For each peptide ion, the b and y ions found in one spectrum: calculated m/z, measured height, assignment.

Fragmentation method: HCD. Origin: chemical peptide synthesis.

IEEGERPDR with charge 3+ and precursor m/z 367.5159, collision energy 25
m/z 175.119 (I=50) "y1", m/z 243.134 (I=60) "b2", m/z 272.154 (I=20) "y4++", m/z 365.186 (I=110) "y6++", m/z 387.199 (I=30) "y3"
m/z 429.707 (I=559) "y7++", m/z 494.228 (I=999) "y8++"

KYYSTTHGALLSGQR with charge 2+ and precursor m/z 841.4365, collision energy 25
m/z 292.166 (I=110) "b2", m/z 360.199 (I=90) "y3", m/z 447.231 (I=180) "y4", m/z 455.229 (I=90) "b3", m/z 560.315 (I=140) "y5"
m/z 643.309 (I=80) "b5", m/z 673.399 (I=120) "y6", m/z 695.857 (I=769) "y13++", m/z 744.356 (I=180) "b6", m/z 777.389 (I=999) "y14++"
m/z 801.458 (I=589) "y8", m/z 881.415 (I=370) "b7", m/z 938.517 (I=330) "y9", m/z 1009.474 (I=110) "b9", m/z 1039.564 (I=130) "y10"
m/z 1122.558 (I=100) "b10", m/z 1140.612 (I=180) "y11", m/z 1227.644 (I=230) "y12", m/z 1235.642 (I=180) "b11", m/z 1322.674 (I=80) "b12"
m/z 1390.707 (I=170) "y13", m/z 1553.771 (I=90) "y14"

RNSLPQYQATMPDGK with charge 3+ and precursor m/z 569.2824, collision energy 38
m/z 147.113 (I=150) "y1", m/z 204.134 (I=420) "y2", m/z 236.137 (I=30) "b4++", m/z 271.151 (I=40) "b2", m/z 284.664 (I=50) "b5++"
m/z 319.161 (I=110) "y3", m/z 348.693 (I=10) "b6++", m/z 358.183 (I=300) "b3", m/z 416.214 (I=939) "y4", m/z 430.225 (I=10) "b7++"
m/z 471.267 (I=999) "b4", m/z 547.254 (I=140) "y5", m/z 568.320 (I=30) "b5", m/z 648.302 (I=120) "y6", m/z 696.379 (I=679) "b6"
m/z 719.339 (I=200) "y7", m/z 847.398 (I=20) "y8", m/z 859.442 (I=120) "b7", m/z 987.501 (I=20) "b8", m/z 1010.461 (I=20) "y9"

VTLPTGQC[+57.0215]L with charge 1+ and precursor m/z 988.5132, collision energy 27
m/z 292.133 (I=70) "y2", m/z 420.191 (I=20) "y3", m/z 477.213 (I=30) "y4", m/z 569.329 (I=10) "b6", m/z 578.260 (I=20) "y5"
m/z 675.313 (I=999) "y6", m/z 697.388 (I=60) "b7", m/z 788.397 (I=200) "y7", m/z 857.419 (I=30) "b8"

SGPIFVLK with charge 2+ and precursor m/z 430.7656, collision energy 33
m/z 145.061 (I=260) "b2", m/z 147.113 (I=400) "y1", m/z 242.114 (I=100) "b3", m/z 260.197 (I=500) "y2", m/z 310.213 (I=20) "y5++"
m/z 355.198 (I=20) "b4", m/z 358.739 (I=879) "y6++", m/z 359.265 (I=130) "y3", m/z 387.250 (I=60) "y7++", m/z 502.266 (I=20) "b5"
m/z 506.334 (I=999) "y4", m/z 619.418 (I=629) "y5", m/z 716.471 (I=280) "y6", m/z 773.492 (I=90) "y7"

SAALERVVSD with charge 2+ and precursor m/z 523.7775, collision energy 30
m/z 134.045 (I=260) "y1", m/z 159.076 (I=789) "b2", m/z 221.077 (I=999) "y2", m/z 230.114 (I=579) "b3", m/z 314.674 (I=90) "b6++"
m/z 320.145 (I=60) "y3", m/z 343.198 (I=70) "b4", m/z 364.208 (I=110) "b7++", m/z 409.224 (I=40) "y7++", m/z 413.743 (I=30) "b8++"
m/z 444.743 (I=50) "y8++", m/z 457.259 (I=20) "b9++", m/z 575.315 (I=180) "y5", m/z 628.341 (I=100) "b6", m/z 704.357 (I=769) "y6"
m/z 727.410 (I=370) "b7", m/z 817.441 (I=669) "y7", m/z 826.478 (I=809) "b8", m/z 888.479 (I=989) "y8", m/z 913.510 (I=50) "b9"
m/z 959.516 (I=20) "y9"

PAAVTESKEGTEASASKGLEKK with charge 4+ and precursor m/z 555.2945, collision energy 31
m/z 147.113 (I=61) "y1", m/z 169.097 (I=469) "b2", m/z 240.134 (I=367) "b3", m/z 275.208 (I=51) "y2", m/z 339.203 (I=173) "b4"
m/z 340.201 (I=20) "y10+++", m/z 392.714 (I=31) "b8++", m/z 404.250 (I=102) "y3", m/z 440.250 (I=61) "b5", m/z 457.235 (I=41) "b9++"
m/z 509.798 (I=41) "y10++", m/z 521.618 (I=20) "y15+++", m/z 536.269 (I=51) "b11++", m/z 550.628 (I=214) "y16+++", m/z 569.293 (I=82) "b6"
m/z 574.320 (I=122) "y11++", m/z 593.643 (I=82) "y17+++", m/z 624.843 (I=31) "y12++", m/z 627.325 (I=510) "y18+++", m/z 636.309 (I=31) "b13++"
m/z 653.354 (I=163) "y13++", m/z 656.325 (I=20) "b7", m/z 660.348 (I=296) "y19+++", m/z 684.027 (I=999) "y20+++", m/z 707.706 (I=703) "y21+++"
m/z 717.875 (I=347) "y14++", m/z 781.923 (I=31) "y15++", m/z 784.420 (I=20) "b8", m/z 825.439 (I=61) "y16++", m/z 889.960 (I=51) "y17++"
m/z 940.484 (I=133) "y18++", m/z 990.018 (I=20) "y19++"

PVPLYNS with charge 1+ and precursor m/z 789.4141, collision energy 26
m/z 197.128 (I=40) "b2", m/z 294.181 (I=50) "b3", m/z 383.156 (I=70) "y3", m/z 407.265 (I=70) "b4", m/z 570.329 (I=100) "b5"
m/z 593.293 (I=999) "y5", m/z 684.372 (I=110) "b6"

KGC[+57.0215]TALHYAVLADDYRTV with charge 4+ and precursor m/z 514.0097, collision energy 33
m/z 110.071 (I=70) "Imm-H", m/z 118.086 (I=70) "y1", m/z 219.134 (I=30) "y2", m/z 269.653 (I=10) "y4++", m/z 327.166 (I=20) "y5++"
m/z 375.235 (I=140) "y3", m/z 384.695 (I=280) "b7++", m/z 466.226 (I=320) "b8++", m/z 501.745 (I=999) "b9++", m/z 538.298 (I=430) "y4"
m/z 551.279 (I=559) "b10++", m/z 607.821 (I=100) "b11++", m/z 631.323 (I=50) "b6", m/z 643.325 (I=20) "y11++", m/z 653.325 (I=190) "y5"
m/z 700.853 (I=10) "b13++", m/z 768.352 (I=230) "y6", m/z 839.389 (I=70) "y7", m/z 1002.483 (I=20) "b9", m/z 1101.551 (I=10) "b10"

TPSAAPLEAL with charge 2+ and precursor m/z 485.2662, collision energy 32
m/z 132.102 (I=999) "y1", m/z 199.108 (I=60) "b2", m/z 203.139 (I=679) "y2", m/z 357.177 (I=150) "b4", m/z 428.214 (I=869) "b5"
m/z 525.267 (I=350) "b6", m/z 638.351 (I=529) "b7", m/z 767.393 (I=410) "b8", m/z 838.430 (I=60) "b9"

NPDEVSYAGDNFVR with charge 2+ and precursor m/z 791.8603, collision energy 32
m/z 175.119 (I=80) "y1", m/z 212.103 (I=190) "b2", m/z 274.187 (I=20) "y2", m/z 327.130 (I=60) "b3", m/z 421.256 (I=20) "y3"
m/z 456.173 (I=310) "b4", m/z 535.299 (I=270) "y4", m/z 555.241 (I=80) "b5", m/z 642.273 (I=30) "b6", m/z 650.326 (I=40) "y5"
m/z 707.347 (I=320) "y6", m/z 734.839 (I=40) "y13++", m/z 778.384 (I=450) "y7", m/z 941.448 (I=350) "y8", m/z 1028.480 (I=999) "y9"
m/z 1127.548 (I=340) "y10", m/z 1256.591 (I=190) "y11", m/z 1371.618 (I=140) "y12", m/z 1468.670 (I=10) "y13"

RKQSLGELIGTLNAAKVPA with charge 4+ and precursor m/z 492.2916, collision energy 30
m/z 187.108 (I=999) "y2", m/z 278.676 (I=70) "y6++", m/z 285.203 (I=20) "b2", m/z 286.176 (I=130) "y3", m/z 307.193 (I=20) "b5++"
m/z 335.698 (I=70) "y7++", m/z 392.240 (I=40) "y8++", m/z 395.231 (I=50) "b11+++", m/z 400.225 (I=160) "b7++", m/z 413.262 (I=50) "b3"
m/z 414.271 (I=150) "y4", m/z 442.764 (I=330) "y9++", m/z 456.767 (I=789) "b8++", m/z 471.274 (I=80) "y10++", m/z 494.619 (I=40) "b14+++"
m/z 513.309 (I=400) "b9++", m/z 518.298 (I=30) "b15+++", m/z 527.816 (I=90) "y11++", m/z 541.819 (I=260) "b10++", m/z 556.345 (I=200) "y6"
m/z 592.343 (I=470) "b11++", m/z 594.019 (I=20) "b17+++", m/z 613.378 (I=60) "b5", m/z 648.880 (I=100) "y13++", m/z 670.388 (I=200) "y7"
m/z 705.907 (I=130) "b13++", m/z 741.425 (I=60) "b14++", m/z 776.944 (I=70) "b15++", m/z 777.448 (I=60) "y16++", m/z 783.472 (I=20) "y8"
m/z 799.442 (I=100) "b7", m/z 840.991 (I=20) "b16++", m/z 841.478 (I=20) "y17++", m/z 884.520 (I=20) "y9", m/z 912.526 (I=140) "b8"
m/z 1025.610 (I=50) "b9", m/z 1082.632 (I=30) "b10", m/z 1183.679 (I=30) "b11"

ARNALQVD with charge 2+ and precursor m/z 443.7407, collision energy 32
m/z 134.045 (I=140) "y1", m/z 207.116 (I=40) "b4++", m/z 228.146 (I=20) "b2", m/z 233.113 (I=200) "y2", m/z 263.658 (I=50) "b5++"
m/z 327.688 (I=20) "b6++", m/z 342.188 (I=50) "b3", m/z 413.226 (I=330) "b4", m/z 526.310 (I=639) "b5", m/z 654.368 (I=999) "b6"
m/z 753.437 (I=20) "b7"

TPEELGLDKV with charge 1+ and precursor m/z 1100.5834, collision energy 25
m/z 199.108 (I=60) "b2", m/z 246.181 (I=70) "y2", m/z 457.193 (I=250) "b4", m/z 474.292 (I=70) "y4", m/z 531.314 (I=519) "y5"
m/z 570.277 (I=280) "b5", m/z 627.298 (I=250) "b6", m/z 644.398 (I=400) "y6", m/z 740.383 (I=470) "b7", m/z 773.440 (I=330) "y7"
m/z 855.409 (I=999) "b8", m/z 902.483 (I=300) "y8", m/z 983.504 (I=669) "b9", m/z 999.536 (I=170) "y9"